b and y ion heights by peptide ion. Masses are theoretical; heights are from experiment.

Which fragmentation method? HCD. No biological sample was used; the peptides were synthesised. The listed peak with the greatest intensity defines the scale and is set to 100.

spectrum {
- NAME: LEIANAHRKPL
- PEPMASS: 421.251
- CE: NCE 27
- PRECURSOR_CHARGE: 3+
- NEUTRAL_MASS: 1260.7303
510.309	100 y9++
574.830	61 y10++
453.767	33 y8++
243.134	24 b2
565.825	17 b10++
229.155	15 y2
418.248	12 y7++
650.410	7 y5
132.102	4 y1
513.351	4 y4
835.490	4 y7
906.527	4 y8
721.447	3 y6
361.227	2 y6++
325.708	1 y5++
}

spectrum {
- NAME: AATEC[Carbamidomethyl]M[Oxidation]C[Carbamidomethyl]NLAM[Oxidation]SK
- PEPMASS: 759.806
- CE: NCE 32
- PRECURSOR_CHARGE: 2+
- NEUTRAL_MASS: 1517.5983
452.217	100 y4
234.145	89 y2
381.180	83 y3
573.724	67 y9++
839.375	57 y7
1146.441	57 y9
986.410	42 y8
244.129	41 b3
679.344	35 y6
143.081	31 b2
688.769	24 y11++
147.113	22 y1
565.301	21 y5
1275.484	17 y10
373.172	10 b4
1067.396	9 b9
638.245	8 y10++
680.238	7 b6
954.311	6 b8
1376.531	6 y11
493.709	5 y8++
724.288	5 y12++
1138.433	3 b10
}

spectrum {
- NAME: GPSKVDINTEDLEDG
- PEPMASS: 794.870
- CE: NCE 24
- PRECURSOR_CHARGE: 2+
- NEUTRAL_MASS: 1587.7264
578.778	100 b11++
697.388	74 b7
757.354	65 b14++
699.841	61 b13++
1156.548	53 b11
1269.632	44 b12
320.109	37 y3
811.431	33 b8
1041.521	32 b10
635.320	30 b12++
469.277	28 b5
584.304	28 b6
191.066	26 y2
370.208	18 b4
892.353	18 y8
912.479	18 b9
433.193	16 y4
548.220	14 y5
778.310	11 y7
1398.675	9 b13
242.114	7 b3
521.264	7 b10++
677.262	7 y6
155.081	5 b2
456.743	5 b9++
1005.437	5 y9
766.360	4 y14++
1347.627	2 y12
1434.659	2 y13
}

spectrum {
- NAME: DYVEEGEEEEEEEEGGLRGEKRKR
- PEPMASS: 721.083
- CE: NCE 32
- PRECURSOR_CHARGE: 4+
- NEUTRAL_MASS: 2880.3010
279.098	100 b2
835.388	69 y21+++
749.360	68 y19+++
792.374	53 y20+++
868.411	37 y22+++
378.166	21 b3
294.209	20 y4++
175.119	19 y1
836.940	19 y14++
687.338	18 y17+++
901.461	17 y15++
965.982	16 y16++
772.419	15 y13++
578.855	14 y10++
1030.504	12 y17++
643.376	11 y11++
707.897	10 y12++
730.352	10 y18+++
1123.536	9 y19++
644.324	8 y16+++
507.209	7 b4
558.296	5 y14+++
601.310	5 y15+++
387.241	4 y6++
515.281	3 y13+++
1188.057	3 y20++
303.214	2 y2
429.253	2 y11+++
550.344	2 y9++
587.410	2 y4
1095.025	2 y18++
472.267	1 y12+++
636.251	1 b5
}

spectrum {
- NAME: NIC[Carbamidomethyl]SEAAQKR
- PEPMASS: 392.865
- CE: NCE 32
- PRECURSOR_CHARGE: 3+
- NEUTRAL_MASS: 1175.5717
573.347	100 y5
502.310	66 y4
702.389	64 y6
789.421	59 y7
175.119	58 y1
431.272	42 y3
475.230	40 y8++
395.214	39 y7++
287.177	25 y5++
303.214	23 y2
251.658	9 y4++
351.698	9 y6++
228.134	8 b2
949.452	5 y8
216.140	2 y3++
}

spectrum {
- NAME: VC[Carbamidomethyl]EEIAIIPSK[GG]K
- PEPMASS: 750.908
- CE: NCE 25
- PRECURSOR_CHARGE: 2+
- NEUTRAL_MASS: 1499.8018
573.336	100 y4
870.541	46 y7
686.420	44 y5
815.397	29 b7
799.504	26 y6
702.313	25 b6
518.192	23 b4
260.106	15 b2
631.276	14 b5
983.625	13 y8
928.481	12 b8
1241.710	10 y10
389.149	8 b3
1112.667	8 y9
389.251	4 y2
476.283	3 y3
701.374	3 y11++
147.113	2 y1
}